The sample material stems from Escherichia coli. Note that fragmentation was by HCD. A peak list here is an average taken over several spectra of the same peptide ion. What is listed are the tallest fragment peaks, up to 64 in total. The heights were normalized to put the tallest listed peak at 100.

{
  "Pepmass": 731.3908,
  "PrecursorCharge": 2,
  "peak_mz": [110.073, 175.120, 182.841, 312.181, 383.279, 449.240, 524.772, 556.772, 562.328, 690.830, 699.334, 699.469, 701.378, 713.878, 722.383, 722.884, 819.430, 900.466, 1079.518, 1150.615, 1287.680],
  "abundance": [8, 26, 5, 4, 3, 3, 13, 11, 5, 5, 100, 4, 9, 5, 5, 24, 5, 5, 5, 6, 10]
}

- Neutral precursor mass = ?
  That works out to 1460.767 Da: (m/z − 1.00728) × 2.

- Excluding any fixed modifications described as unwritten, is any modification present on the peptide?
  The answer is no.

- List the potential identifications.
  LLRMEQELHHR
How sure: 0.99
Next best: none

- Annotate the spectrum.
  175.12 (y1), 722.88 (p-NH3 2+), 1287.68 (b10), 110.07 (imm H), 1150.62 (b9), 819.43 (y6), 562.33 (y4), 1079.52 (y8), 900.47 (b7), 722.38 (p-H2O 2+), 312.18 (y2), 449.24 (y3), 383.28 (b3)

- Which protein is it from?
  Chaperone protein ClpB (clpB, P63284), residues 559 to 569.

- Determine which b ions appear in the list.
  b3, b7, b9 and b10.